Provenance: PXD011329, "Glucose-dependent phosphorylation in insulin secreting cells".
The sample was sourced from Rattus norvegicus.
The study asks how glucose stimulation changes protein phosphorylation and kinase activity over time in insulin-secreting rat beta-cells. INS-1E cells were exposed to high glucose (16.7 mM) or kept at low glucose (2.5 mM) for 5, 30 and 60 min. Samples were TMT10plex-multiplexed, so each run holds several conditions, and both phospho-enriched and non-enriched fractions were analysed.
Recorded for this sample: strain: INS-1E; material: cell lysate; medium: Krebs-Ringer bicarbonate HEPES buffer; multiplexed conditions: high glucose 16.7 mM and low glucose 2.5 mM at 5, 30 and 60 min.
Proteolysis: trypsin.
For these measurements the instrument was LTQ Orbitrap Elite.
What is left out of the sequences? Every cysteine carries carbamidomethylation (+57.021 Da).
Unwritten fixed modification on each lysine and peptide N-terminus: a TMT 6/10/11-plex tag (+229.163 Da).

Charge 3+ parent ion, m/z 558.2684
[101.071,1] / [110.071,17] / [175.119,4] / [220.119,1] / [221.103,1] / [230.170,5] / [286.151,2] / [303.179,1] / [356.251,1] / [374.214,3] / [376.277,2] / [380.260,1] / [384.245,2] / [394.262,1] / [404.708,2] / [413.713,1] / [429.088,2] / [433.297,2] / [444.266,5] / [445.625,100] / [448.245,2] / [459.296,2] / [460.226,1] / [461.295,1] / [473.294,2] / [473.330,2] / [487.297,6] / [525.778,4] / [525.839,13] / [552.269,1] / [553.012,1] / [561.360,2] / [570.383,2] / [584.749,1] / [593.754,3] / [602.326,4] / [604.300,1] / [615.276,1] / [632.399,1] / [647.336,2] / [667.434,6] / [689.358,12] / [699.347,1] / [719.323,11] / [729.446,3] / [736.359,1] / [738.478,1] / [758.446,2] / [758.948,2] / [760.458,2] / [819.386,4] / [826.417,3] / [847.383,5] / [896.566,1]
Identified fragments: imm. Q = 101.071; imm. H = 110.071; y1 = 175.119; whole tag = 230.170; y2-NH3 = 286.151; y2 = 303.179; y3 = 374.214; y7-H2O^2 = 404.708; y7^2 = 413.713; b2 = 444.266; y4 = 487.297; precursor-H2O^3 = 552.269; b8-H2O^2 = 584.749; b8^2 = 593.754; y5 = 602.326; b3 = 604.300; y10^2 = 615.276; y6 = 689.358; b4 = 719.323; a5 = 819.386; y7 = 826.417; b5 = 847.383
Rank 1: VDCDQHSDIAQR (prob. 99%)
Mods: only the fixed ones | Theoretical neutral mass: 1671.7838 Da | Mass error: -0.2 ppm | Share of listed intensity explained: 36% | Cleavages seen: 10 of 11 | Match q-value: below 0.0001 | Protein match: Endoplasmic reticulum resident protein 44 (Erp44, A6KJF6) | Protein positions: 90-101 | Measured neutral mass: 1671.783 Da